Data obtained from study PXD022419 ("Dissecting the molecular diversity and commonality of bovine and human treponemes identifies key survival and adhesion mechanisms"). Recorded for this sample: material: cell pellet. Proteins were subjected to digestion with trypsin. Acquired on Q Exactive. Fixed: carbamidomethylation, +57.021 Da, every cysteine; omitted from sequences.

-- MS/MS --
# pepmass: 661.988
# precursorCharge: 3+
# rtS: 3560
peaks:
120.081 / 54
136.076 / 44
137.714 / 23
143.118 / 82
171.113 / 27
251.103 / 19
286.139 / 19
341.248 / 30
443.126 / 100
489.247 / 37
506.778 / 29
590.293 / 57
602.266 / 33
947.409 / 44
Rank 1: GIDYIASGFINNETNAER
Probability correct: 90%
PTMs: none | Molecular formula: C85H130N24O31 | Calculated mass: 1982.9334 Da | Intensity explained: 61% | Bond coverage: 5 of 17 | Protein: Solute-binding protein family 3/N-terminal domain-containing protein (HMPREF9195_01310, A0AA87TET8)
Peaks accounted for: 120.081 is immonium F, 136.076 is immonium Y, 143.118 is a2, 171.113 is b2, 286.139 is b3, 489.247 is y4, 590.293 is y5, 947.409 is y8